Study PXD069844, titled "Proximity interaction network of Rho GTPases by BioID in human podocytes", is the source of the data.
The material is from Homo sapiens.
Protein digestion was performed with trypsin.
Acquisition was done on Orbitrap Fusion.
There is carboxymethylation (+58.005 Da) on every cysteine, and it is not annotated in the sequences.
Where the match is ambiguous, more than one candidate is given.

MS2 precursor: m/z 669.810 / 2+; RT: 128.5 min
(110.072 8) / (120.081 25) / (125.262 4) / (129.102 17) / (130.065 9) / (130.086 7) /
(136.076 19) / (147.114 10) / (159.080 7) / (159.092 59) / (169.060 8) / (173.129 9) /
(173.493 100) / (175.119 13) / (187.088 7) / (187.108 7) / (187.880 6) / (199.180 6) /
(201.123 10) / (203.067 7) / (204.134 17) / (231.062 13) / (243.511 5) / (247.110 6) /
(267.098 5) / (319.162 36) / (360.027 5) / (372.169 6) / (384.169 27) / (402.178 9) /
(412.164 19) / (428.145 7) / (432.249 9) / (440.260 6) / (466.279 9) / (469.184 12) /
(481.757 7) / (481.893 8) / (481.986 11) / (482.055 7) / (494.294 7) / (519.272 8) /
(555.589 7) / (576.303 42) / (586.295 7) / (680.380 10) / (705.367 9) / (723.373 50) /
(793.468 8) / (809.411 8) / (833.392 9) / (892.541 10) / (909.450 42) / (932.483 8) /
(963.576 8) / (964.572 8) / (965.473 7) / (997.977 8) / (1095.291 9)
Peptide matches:
- EGGWWFGSLN[Deamidated]GK [near certain]
Explained intensity: 47%
Neutral mass: 1337.605 Da
Residues whose order the peaks leave open: E1-W4
Identified fragments:
imm(F): 120.08
y1-H2O: 129.10
y1-NH3: 130.09
y1: 147.11
a2: 159.08
imm(W): 159.09
b2-H2O: 169.06
internal SL-CO: 173.13
y2-NH3: 187.11
internal SL: 201.12
y2: 204.13
y3: 319.16
b4-H2O: 412.16
y4: 432.25
y5: 519.27
y6: 576.30
y7-H2O: 705.37
y7: 723.37
y8: 909.45